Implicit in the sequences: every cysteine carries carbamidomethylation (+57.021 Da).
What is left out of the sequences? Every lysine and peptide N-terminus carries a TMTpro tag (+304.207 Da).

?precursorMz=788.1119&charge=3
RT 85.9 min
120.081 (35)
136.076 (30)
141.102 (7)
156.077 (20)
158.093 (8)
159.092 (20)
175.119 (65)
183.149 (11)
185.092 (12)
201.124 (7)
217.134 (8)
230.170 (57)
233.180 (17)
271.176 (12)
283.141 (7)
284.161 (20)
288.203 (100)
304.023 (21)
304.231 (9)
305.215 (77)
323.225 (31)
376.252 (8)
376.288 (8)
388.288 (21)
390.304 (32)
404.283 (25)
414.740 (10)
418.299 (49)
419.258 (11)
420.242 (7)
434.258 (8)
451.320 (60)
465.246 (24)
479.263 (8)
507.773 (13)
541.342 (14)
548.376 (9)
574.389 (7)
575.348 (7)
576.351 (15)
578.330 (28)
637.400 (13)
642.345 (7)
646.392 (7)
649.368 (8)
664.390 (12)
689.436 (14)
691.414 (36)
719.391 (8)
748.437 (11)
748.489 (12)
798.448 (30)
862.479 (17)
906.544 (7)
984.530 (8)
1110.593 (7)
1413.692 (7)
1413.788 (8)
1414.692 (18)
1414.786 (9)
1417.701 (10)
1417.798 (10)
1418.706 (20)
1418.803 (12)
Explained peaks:
451.320 → y(1)
637.400 → y(2)
465.246 → b(1)
578.330 → b(2)
691.414 → b(3)
414.740 → b(4) 2+
479.263 → b(5) 2+
507.773 → b(6) 2+
642.345 → b(9) 2+
748.437 → y(3)-H2O
159.092 → Imm-W
305.215 → cleaved tag
Possible sequences: {"CLIHEGATPISLEWK": "very high, 99%"}
Modifications: only the fixed ones
Elemental formula: C95[13C]14H174N22[15N]4O29S
Precursor error: +5.4 ppm
Explained intensity: 25%
Bond coverage: 9 of 14
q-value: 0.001
Precursor neutral mass: 2361.314 Da
Residues the ladder does not order: A7-P9, I10-E13

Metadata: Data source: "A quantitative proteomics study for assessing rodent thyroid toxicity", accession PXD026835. organism=Rattus norvegicus. Sample details: strain: Wistar (RjHan:WI), male; material: liver; fraction: 1. Peptides were generated by digestion with trypsin. Instrument: Q Exactive HF; fragmentation: HCD.